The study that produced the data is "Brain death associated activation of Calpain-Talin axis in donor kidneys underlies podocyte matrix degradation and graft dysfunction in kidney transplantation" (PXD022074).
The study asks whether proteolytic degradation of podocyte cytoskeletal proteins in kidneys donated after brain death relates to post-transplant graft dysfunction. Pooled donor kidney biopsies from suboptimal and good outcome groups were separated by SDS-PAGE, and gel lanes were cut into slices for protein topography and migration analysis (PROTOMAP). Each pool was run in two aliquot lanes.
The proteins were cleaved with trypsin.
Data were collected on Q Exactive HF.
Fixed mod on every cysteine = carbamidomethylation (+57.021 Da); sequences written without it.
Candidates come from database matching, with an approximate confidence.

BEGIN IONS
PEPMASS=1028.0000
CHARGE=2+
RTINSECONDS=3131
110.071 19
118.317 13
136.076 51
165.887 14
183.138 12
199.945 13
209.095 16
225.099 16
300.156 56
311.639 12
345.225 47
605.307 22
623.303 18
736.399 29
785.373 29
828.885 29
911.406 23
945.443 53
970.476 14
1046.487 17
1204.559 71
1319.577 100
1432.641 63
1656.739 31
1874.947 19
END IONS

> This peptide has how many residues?
19 residues.

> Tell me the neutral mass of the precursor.
2053.985 Da, which is the difference m/z − 1.00728 multiplied by 2.

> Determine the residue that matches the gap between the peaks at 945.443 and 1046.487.
The gap is 101.044, which matches threonine (T), residue mass 101.048.

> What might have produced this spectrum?
- N[Deamidated]ALVSHLDGTTPVCEDIGR - secure, 99%

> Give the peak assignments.
immonium H	110.07
int. SH	225.10
b3	300.16
y3	345.23
b6-H2O	605.31
b6	623.30
b7	736.40
y14^2+	785.37
y15^2+	828.89
y8	945.44
y18^2+	970.48
y9	1046.49
y11	1204.56
y12	1319.58
y15	1656.74

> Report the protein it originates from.
Cytochrome b-c1 complex subunit 1, mitochondrial (UQCRC1, P31930), residues 397 to 415.

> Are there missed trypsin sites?
Count: 0.

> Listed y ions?
y3, y8, y9, y11, y12, y14, y15 and y18.